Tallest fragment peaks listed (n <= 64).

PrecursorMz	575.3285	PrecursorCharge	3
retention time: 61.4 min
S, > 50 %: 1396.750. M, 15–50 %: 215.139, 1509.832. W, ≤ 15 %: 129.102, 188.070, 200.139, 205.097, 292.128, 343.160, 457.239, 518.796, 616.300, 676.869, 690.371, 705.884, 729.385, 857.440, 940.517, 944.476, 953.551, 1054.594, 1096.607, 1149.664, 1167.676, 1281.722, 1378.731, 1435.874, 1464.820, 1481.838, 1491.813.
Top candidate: DGKGVLRQVTINDLPV (probable)
PTMs: none | Formula: C75H130N22O24 | Error: +0.5 ppm | Bonds covered: 7 of 15 | Species: Bos taurus | Neutral mass: 1722.964 Da
Interpreted peaks: {"215.139": "y2", "457.239": "b5", "953.551": "b9", "1054.594": "b10", "1167.676": "b11", "1281.722": "b12", "1396.750": "b13", "1509.832": "b14", "518.796": "b10-H2O^2+", "1149.664": "b11-H2O", "1378.731": "b13-H2O", "690.371": "b13-NH3^2+", "1491.813": "b14-H2O", "1481.838": "a14", "343.160": "internal IND"}

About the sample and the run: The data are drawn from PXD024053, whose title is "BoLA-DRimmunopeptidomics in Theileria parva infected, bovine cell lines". Species of origin: Bos taurus. Cell lysis, BoLA-I depletion then BoLA-DR immunoaffinity capture (ILA-21), acid elution, RP-HPLC fractionation with odd/even pooling; nanoLC-MS/MS on PepMap C18, HCD top20 on Orbitrap Fusion Lumos or Q Exactive HF-X. No protease was added before measurement.